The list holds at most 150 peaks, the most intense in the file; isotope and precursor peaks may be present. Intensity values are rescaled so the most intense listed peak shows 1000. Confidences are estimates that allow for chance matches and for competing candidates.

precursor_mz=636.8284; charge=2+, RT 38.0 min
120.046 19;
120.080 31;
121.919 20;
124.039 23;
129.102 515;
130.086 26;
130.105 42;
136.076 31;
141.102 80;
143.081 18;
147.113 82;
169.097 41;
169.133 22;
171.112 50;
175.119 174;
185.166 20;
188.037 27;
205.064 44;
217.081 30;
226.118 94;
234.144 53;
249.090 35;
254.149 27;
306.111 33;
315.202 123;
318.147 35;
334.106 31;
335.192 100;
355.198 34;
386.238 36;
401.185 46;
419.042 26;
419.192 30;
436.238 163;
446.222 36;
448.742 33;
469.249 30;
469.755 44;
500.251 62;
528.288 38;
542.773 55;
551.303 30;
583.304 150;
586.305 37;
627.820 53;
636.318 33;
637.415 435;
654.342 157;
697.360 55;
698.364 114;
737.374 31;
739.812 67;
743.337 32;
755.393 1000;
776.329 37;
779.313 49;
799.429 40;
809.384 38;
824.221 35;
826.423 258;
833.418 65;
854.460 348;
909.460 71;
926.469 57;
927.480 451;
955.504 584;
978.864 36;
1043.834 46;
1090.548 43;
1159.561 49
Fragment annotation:
120.080  imm. F
129.102  y1-H2O
130.086  y1-NH3
130.105  y1-H2O iso1
147.113  y1
171.112  b2
205.064  internal GM[+15.9949]
234.144  y2
249.090  internal M[+15.9949]T
254.149  b3-CH4SO
306.111  internal GM[+15.9949]T
318.147  b3
335.192  y3
355.198  b4-CH4SO
401.185  b4-H2O
419.192  b4
436.238  y4
469.249  y9-H2O²⁺
500.251  b5-H2O
542.773  y10-H2O²⁺
583.304  y5
627.820  prec-H2O²⁺
654.342  y6
737.374  y7-H2O
755.393  y7
854.460  y8
955.504  y9
1159.561  y11
Peptide: LGM[+15.9949]TVTAFTTSK
Confidence in the match: 99%
PTMs: oxidation on M3 | Chemical formula: C55H93N13O19S | Monoisotopic mass: 1271.6431 Da | Precursor error: -0.7 ppm | Explained intensity: 56%

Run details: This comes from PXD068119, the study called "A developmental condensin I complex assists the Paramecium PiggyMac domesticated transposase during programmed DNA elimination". The biological material was derived from Paramecium tetraurelia. The study asks how the Paramecium PiggyMac (Pgm) domesticated transposase and its PgmL partners are targeted during programmed DNA elimination. Proximity labelling proteomes of Pgm and PgmL4a revealed condensin I subunits, and immunoprecipitations of a developmental condensin tested its physical links to the cleavage machinery. Protein digestion was performed with trypsin. Spectra were acquired on timsTOF Pro 2.